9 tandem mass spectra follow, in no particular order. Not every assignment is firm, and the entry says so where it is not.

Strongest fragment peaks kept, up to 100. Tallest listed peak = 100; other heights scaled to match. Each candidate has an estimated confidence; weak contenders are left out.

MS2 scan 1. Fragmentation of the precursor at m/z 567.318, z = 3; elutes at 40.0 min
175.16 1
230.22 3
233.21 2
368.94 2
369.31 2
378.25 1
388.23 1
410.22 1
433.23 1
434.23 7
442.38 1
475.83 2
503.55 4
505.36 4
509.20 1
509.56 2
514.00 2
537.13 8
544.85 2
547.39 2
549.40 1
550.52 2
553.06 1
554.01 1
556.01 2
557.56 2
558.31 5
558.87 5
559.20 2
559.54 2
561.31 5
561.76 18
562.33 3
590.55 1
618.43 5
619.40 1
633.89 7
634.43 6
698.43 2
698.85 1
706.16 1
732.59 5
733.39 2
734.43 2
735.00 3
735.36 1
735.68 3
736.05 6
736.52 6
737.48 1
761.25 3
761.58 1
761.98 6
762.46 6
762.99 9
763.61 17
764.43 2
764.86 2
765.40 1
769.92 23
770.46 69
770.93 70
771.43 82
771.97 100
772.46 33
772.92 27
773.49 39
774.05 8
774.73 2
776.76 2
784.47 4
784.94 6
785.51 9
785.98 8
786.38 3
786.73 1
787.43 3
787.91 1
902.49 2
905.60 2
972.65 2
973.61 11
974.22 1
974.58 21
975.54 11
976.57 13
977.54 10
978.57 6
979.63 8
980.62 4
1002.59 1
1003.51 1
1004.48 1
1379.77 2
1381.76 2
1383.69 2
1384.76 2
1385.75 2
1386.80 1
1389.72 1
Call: [TMTpro]-EALNSC[Carbamidomethyl]NK[TMTpro]R
Match confidence: 0.90
Matched intensity: 10%; Organism: Homo sapiens
Matched peaks:
434.23  b1
505.36  b2
561.76  p-H2O^3+
618.43  b3
619.40  b3 iso1
633.89  y8^2+
732.59  b4
733.39  b4 iso1
763.61  b8^2+
979.63  b6
980.62  b6 iso1

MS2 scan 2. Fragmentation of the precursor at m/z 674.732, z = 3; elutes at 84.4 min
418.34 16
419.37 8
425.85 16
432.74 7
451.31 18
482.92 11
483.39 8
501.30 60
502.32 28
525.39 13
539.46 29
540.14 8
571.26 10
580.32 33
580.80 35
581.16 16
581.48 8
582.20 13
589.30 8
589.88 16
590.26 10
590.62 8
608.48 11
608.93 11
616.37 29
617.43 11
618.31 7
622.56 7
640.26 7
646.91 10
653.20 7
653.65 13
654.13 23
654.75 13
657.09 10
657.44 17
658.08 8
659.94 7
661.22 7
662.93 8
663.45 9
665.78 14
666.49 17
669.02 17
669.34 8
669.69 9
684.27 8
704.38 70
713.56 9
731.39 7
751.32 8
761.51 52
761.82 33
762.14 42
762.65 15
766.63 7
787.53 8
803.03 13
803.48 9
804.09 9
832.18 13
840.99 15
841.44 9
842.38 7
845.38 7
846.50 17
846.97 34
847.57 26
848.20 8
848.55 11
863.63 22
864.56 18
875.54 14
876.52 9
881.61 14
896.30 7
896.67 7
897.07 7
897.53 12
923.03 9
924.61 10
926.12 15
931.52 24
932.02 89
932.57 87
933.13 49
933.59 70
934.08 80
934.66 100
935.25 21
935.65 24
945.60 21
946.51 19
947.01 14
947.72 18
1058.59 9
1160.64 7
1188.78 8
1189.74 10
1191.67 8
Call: [TMTpro]-LK[TMTpro]NITLDDASAPR
Match confidence: 0.99
Matched intensity: 19%; Organism: Homo sapiens
Matched peaks:
418.34  b1
425.85  b2^2+
482.92  b3^2+
501.30  y5
539.46  b4^2+
616.37  y6
617.43  y6 iso1
669.02  p-H2O^3+
704.38  b7^2+
731.39  y7
761.51  b8^2+
803.03  y12^2+
924.61  b12^2+
945.60  y9
1058.59  y10

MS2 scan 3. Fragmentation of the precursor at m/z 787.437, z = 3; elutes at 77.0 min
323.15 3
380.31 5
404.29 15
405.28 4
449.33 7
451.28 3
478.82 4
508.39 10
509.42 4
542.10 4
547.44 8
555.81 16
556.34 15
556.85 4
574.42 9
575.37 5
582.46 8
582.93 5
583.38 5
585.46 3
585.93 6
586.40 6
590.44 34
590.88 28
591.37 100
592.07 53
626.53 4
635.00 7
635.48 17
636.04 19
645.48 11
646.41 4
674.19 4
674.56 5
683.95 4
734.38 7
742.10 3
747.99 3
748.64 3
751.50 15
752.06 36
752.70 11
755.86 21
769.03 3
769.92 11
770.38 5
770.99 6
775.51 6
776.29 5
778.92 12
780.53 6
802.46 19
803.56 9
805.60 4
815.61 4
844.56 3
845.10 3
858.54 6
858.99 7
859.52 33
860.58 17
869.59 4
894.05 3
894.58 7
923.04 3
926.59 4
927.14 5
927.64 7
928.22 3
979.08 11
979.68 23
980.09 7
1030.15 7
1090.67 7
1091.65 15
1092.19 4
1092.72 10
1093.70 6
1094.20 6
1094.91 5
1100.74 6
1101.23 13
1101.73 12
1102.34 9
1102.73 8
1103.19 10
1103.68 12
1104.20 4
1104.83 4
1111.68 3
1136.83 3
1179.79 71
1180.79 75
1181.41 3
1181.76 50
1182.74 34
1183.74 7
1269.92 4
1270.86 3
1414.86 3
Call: [TMTpro]-GSPGAQGPPGAPGPLGIAGITGAR
Match confidence: 0.90
Matched intensity: 35%; Organism: Homo sapiens
Matched peaks:
404.29  y4
405.28  y4 iso1
449.33  b2
555.81  b10^2+
556.34  y6-H2O
574.42  y6
590.44  y13^2+
591.37  b11^2+
645.48  y7
674.56  b5
751.50  y17^2+
802.46  b6
803.56  b6 iso1
815.61  y9
858.54  b17^2+
859.52  b7
860.58  b7 iso1
894.05  b18^2+
979.08  b20^2+
1179.79  y13

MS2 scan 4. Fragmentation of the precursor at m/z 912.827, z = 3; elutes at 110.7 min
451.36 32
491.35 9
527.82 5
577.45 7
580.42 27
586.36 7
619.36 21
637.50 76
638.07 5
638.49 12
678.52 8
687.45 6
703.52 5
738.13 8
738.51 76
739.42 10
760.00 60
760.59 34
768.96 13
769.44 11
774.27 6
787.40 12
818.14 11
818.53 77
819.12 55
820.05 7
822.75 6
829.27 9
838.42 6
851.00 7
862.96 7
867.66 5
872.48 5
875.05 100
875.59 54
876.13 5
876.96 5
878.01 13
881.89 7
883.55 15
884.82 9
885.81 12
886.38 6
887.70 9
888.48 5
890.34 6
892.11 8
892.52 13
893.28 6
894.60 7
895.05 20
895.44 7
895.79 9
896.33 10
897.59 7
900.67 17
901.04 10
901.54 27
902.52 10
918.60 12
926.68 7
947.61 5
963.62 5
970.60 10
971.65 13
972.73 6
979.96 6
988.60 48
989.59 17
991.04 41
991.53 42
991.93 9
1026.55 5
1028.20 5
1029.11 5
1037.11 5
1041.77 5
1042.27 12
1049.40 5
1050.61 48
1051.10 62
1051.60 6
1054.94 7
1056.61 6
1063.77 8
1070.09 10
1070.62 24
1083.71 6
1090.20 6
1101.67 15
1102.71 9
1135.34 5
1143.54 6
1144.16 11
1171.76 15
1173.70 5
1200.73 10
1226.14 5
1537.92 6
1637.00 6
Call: [TMTpro]-WQPAIATVDSYVISYTGEK[TMTpro]
Match confidence: 0.99
Matched intensity: 53%; Organism: Homo sapiens
Matched peaks:
451.36  y1
491.35  b1
580.42  y2
619.36  b2
637.50  y3
678.52  b10-H2O^2+
687.45  b10^2+
738.51  y4
739.42  y4 iso1
760.00  b11-H2O^2+
768.96  b11^2+
787.40  b4
818.53  b12^2+
875.05  b13^2+
900.67  b5
901.54  y5
902.52  y5 iso1
918.60  b14^2+
970.60  y6-H2O
971.65  b6
972.73  b6 iso1
988.60  y6
989.59  y6 iso1
991.04  b15-H2O^2+
1050.61  b16^2+
1070.09  b17-H2O^2+
1083.71  y7-H2O
1101.67  y7
1102.71  y7 iso1
1171.76  b8
1200.73  y8

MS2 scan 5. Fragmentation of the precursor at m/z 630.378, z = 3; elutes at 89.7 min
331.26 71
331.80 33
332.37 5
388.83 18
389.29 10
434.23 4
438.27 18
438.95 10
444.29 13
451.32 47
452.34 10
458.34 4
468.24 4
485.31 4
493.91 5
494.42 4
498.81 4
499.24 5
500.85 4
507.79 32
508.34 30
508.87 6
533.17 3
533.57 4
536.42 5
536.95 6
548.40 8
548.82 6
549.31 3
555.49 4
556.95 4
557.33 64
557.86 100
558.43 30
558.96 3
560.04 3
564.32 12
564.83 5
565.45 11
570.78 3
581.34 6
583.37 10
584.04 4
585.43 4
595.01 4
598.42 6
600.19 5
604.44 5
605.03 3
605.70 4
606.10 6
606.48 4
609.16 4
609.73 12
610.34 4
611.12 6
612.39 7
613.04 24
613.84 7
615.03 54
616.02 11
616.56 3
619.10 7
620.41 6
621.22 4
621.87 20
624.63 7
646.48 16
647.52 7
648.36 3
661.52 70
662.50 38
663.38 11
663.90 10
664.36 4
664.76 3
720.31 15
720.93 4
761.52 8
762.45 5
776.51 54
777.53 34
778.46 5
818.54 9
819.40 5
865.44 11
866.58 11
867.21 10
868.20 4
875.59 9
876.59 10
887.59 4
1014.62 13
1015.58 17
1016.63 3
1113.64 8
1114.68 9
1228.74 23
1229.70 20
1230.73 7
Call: [TMTpro]-EVLDGPVVDPLK[TMTpro]
Match confidence: 0.99
Matched intensity: 50%; Organism: Homo sapiens
Matched peaks:
331.26  y3^2+
388.83  y4^2+
438.27  y5^2+
451.32  y1
452.34  y1 iso1
458.34  b6^2+
507.79  b7^2+
536.42  y7^2+
548.40  b8-H2O^2+
557.33  b8^2+
564.32  y2
615.03  b9^2+
646.48  b3
647.52  b3 iso1
661.52  y3
662.50  y3 iso1
761.52  b4
776.51  y4
777.53  y4 iso1
818.54  b5
819.40  b5 iso1
875.59  y5
1014.62  b7
1113.64  b8
1228.74  b9
1229.70  b9 iso1

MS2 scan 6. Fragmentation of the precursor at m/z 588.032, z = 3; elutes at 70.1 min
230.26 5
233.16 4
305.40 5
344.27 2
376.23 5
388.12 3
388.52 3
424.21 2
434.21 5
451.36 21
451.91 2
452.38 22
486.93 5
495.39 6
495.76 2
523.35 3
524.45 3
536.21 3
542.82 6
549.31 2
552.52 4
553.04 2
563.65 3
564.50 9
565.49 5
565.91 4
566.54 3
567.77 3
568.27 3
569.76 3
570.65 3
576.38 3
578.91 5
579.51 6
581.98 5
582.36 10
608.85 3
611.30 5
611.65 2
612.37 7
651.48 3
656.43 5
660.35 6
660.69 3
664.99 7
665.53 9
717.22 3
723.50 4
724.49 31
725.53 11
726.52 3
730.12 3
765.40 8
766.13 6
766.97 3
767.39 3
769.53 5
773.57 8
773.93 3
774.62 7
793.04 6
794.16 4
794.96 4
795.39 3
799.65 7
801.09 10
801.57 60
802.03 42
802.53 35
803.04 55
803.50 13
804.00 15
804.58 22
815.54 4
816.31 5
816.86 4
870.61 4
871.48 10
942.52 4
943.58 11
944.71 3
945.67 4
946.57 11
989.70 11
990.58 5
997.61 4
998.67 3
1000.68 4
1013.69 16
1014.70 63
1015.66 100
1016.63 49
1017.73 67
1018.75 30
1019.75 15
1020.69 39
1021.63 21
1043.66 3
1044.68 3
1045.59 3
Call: [TMTpro]-ELLLPGNNRK[TMTpro]
Match confidence: 0.60
Close rivals: none of these [0.40]
Matched peaks:
451.36  y1
582.36  p-H2O^3+
660.35  b3
773.57  b4
870.61  b5
989.70  y6
990.58  y6 iso1

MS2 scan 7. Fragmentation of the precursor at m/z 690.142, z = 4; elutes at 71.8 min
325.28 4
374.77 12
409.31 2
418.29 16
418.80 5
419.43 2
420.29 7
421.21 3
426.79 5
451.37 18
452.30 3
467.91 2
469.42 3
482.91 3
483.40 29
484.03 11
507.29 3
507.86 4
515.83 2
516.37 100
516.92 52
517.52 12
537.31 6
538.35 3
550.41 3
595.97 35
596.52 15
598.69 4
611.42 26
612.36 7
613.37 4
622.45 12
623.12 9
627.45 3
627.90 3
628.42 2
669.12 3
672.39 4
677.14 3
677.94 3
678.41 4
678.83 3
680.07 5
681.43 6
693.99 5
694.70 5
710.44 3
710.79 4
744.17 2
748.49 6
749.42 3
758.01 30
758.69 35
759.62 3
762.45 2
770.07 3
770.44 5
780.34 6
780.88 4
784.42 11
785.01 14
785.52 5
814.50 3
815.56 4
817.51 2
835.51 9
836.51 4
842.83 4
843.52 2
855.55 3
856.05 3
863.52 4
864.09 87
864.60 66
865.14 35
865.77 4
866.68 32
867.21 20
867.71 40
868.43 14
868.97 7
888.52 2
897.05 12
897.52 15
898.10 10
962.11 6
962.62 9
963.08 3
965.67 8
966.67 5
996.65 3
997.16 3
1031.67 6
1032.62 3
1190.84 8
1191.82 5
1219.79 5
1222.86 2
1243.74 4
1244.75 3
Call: [TMTpro]-DK[TMTpro]LPQPVQPDPVSHC[Carbamidomethyl]K[TMTpro]
Match confidence: 0.99
Matched intensity: 44%; Organism: Homo sapiens
Matched peaks:
374.77  y3^2+
418.29  y4^2+
420.29  b1
451.37  y1
452.30  y1 iso1
483.40  b3^2+
516.37  y6^2+
595.97  b5^2+
611.42  y2
612.36  y2 iso1
622.45  y8^2+
748.49  y3
749.42  y3 iso1
758.01  b8^2+
784.42  y11^2+
835.51  y4
836.51  y4 iso1
864.09  b10^2+
897.05  y13^2+
965.67  b3
966.67  b3 iso1
1031.67  y6
1032.62  y6 iso1
1190.84  b5
1191.82  b5 iso1
1243.74  y8
1244.75  y8 iso1

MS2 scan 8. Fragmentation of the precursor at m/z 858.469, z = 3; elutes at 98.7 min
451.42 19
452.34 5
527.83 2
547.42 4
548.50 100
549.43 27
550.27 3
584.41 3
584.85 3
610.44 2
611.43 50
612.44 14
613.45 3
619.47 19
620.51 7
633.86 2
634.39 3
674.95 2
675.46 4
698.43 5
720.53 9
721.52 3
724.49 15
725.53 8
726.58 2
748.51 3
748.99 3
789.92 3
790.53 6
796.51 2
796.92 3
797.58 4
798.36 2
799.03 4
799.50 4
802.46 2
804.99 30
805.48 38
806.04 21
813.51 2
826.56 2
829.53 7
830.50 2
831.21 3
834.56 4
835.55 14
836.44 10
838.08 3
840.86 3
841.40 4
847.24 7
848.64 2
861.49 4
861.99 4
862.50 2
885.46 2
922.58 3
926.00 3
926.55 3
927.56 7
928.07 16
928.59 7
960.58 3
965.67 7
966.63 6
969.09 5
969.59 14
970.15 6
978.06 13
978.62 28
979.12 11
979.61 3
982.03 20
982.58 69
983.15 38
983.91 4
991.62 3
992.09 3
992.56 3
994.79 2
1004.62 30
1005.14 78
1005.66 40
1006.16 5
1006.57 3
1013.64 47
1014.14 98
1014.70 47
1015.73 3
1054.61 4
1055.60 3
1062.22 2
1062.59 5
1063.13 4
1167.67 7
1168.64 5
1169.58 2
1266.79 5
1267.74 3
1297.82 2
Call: [TMTpro]-ETYC[Carbamidomethyl]PVIVDNLIQLC[Carbamidomethyl]K[TMTpro]
Match confidence: 0.90
Matched intensity: 18%; Organism: Homo sapiens
Matched peaks:
451.42  y1
452.34  y1 iso1
611.43  y2
612.44  y2 iso1
698.43  b3
724.49  y3
725.53  y3 iso1
804.99  b11^2+
835.55  y4-NH3
965.67  y5
982.03  b14^2+
1054.61  b6
1055.60  b6 iso1
1167.67  b7
1168.64  b7 iso1
1266.79  b8
1267.74  b8 iso1

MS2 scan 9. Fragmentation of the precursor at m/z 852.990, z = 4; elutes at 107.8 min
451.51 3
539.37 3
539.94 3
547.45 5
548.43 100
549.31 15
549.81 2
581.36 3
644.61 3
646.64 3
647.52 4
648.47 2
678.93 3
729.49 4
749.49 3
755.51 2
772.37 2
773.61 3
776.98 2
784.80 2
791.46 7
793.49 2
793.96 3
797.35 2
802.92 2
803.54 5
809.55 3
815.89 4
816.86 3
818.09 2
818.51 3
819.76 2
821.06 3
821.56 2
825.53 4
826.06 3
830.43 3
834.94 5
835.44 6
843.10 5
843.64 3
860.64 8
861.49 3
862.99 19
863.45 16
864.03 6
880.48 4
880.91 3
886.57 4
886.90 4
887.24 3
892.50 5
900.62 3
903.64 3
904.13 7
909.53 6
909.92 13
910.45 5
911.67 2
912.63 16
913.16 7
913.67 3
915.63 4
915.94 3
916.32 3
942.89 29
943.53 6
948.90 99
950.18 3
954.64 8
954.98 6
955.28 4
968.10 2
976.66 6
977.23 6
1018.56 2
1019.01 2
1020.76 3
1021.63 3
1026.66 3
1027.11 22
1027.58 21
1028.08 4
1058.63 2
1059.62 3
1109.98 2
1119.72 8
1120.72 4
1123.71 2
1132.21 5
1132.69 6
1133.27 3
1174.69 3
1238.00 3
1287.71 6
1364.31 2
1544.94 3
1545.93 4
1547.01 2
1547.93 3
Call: [TMTpro]-VLDDLPENSPINIVQTPIPITTSVPK[TMTpro]
Match confidence: 0.90
Matched intensity: 28%; Organism: Homo sapiens
Matched peaks:
548.43  y2
549.31  y2 iso1
647.52  y3
648.47  y3 iso1
860.64  b5
861.49  b5 iso1
862.99  b13^2+
912.63  b14^2+
1027.11  b16^2+

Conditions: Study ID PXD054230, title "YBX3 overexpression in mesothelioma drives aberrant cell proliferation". Source species: Homo sapiens. OOPS (AGPC phase partition) interfaces and inputs solubilised in RapiGest, reduced, alkylated, trypsin digested, TMTpro labelled, high-pH reverse-phase fractionated; nano-LC C18 on Orbitrap Eclipse, DDA with TMT MS2/MS3. Experimental condition: material: cultured cells; extract: OOPS interface (RNA-bound proteins); mixed conditions: mesothelioma patient-derived cell lines 7T, 8T, 13T and healthy primary control cells. The protease here was trypsin. Frag. method: CID. Fragment m/z values are accurate only to about 0.5.